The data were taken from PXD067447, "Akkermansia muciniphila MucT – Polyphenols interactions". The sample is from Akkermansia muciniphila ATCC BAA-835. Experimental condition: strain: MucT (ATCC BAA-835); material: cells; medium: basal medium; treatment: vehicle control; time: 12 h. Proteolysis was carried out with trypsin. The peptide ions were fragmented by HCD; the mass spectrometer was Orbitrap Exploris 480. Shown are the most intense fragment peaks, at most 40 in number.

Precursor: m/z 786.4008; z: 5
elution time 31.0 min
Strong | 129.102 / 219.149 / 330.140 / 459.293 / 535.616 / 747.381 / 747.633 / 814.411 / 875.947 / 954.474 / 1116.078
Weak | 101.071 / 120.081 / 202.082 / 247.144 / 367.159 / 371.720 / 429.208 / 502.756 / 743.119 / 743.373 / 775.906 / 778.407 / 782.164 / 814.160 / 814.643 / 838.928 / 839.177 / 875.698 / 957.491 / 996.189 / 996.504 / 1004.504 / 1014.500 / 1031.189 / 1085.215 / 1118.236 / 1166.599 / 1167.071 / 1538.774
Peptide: SNQVFVYTKPGM(+15.99)DITPTVMKELNKDAPEGFDPSKK (strong, 85%)
Modifications: oxidation on M12
Calculated monoisotopic mass: 3926.9434 Da
Intensity explained: 34%
Bonds covered: 11 of 34
Order not fixed by the main ion series: S1-N2, Y7-K9, P10-I14, P16-A26, P27-E28, G29-D31, P32-K35
Explained peaks: imm(Q) = 101.07, imm(F) = 120.08, y1-H2O = 129.10, b2 = 202.08, b3 = 330.14, b4 = 429.21, y4 = 459.29, y9 2+ = 502.76, y7 = 778.41, y26 3+ = 954.47, y9 = 1004.50, y29 3+ = 1085.22, y20 2+ = 1116.08, y30 3+ = 1118.24, y21 2+ = 1166.60